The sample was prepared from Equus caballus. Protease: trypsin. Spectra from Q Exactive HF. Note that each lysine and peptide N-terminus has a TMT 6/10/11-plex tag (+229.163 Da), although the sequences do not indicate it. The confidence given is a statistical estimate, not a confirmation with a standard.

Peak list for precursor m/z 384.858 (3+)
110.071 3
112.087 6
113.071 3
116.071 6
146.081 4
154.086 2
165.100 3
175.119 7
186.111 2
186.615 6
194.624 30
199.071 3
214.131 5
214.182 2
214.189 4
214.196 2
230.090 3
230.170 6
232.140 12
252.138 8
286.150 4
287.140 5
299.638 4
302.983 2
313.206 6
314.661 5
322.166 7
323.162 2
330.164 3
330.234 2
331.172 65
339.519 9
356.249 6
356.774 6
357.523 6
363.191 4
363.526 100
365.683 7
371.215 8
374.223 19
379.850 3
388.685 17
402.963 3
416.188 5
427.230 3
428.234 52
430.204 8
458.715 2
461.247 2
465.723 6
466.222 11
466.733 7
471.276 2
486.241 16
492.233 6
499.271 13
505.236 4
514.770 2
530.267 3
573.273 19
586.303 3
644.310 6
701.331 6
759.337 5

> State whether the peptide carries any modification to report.
The answer is yes: oxidation on M1.

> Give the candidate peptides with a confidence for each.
{"M(ox)DASDRGR": "99%"}

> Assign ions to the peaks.
ion	m/z
immonium R-NH3	112.087
y1	175.119
y3-NH3(2+)	186.111
y3(2+)	194.624
y2-H2O	214.131
cleaved tag	230.170
y2	232.140
y4(2+)	252.138
y5-NH3(2+)	287.140
y6-H2O(2+)	322.166
y6(2+)	331.172
precursor-CH4SO(3+)	363.526
y3-NH3	371.215
y7(2+)	388.685
int(SDRG)	416.188
b2-CH4SO	428.234
int(ASDR)	430.204
y4-NH3	486.241
b2	492.233
b3-CH4SO	499.271
y5-NH3	573.273
b4-CH4SO	586.303
y6-NH3	644.310
b5-CH4SO	701.331
y7-NH3	759.337

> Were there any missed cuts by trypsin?
Yes; the enzyme missed 1, after R6.

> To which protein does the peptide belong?
Aldehyde dehydrogenase, mitochondrial (ALDH2, P12762), residues 79 to 86.

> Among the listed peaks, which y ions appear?
y1, y2, y3, y4, y6 and y7.